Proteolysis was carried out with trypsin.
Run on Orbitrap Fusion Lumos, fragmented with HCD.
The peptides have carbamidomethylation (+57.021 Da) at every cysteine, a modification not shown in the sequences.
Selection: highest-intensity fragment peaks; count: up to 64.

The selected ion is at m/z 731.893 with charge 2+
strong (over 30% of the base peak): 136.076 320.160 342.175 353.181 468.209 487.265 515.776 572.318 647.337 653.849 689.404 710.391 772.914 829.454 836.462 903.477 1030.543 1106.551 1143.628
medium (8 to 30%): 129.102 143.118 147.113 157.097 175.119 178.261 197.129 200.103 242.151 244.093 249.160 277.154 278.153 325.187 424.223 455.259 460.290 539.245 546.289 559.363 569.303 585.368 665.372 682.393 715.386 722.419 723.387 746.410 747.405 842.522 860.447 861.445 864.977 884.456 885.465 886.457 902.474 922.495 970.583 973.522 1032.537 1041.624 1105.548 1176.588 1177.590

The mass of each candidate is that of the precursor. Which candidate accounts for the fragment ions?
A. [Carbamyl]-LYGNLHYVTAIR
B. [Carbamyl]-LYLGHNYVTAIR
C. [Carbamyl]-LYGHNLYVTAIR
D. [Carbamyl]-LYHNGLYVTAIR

The answer is B, [Carbamyl]-LYLGHNYVTAIR. b and y ions with a match: 9 for A, 13 for B, 9 for C and 9 for D.

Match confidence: 0.85
Assigned peaks: 175.119 y1, 460.290 y4, 722.419 y6, 836.462 y7, 973.522 y8, 487.265 y8(2+), 1030.543 y9, 515.776 y9(2+), 1143.628 y10, 572.318 y10(2+), 653.849 y11(2+), 157.097 b1, 320.160 b2, 129.102 a1, 723.387 precursor-NH3(2+), 136.076 immonium Y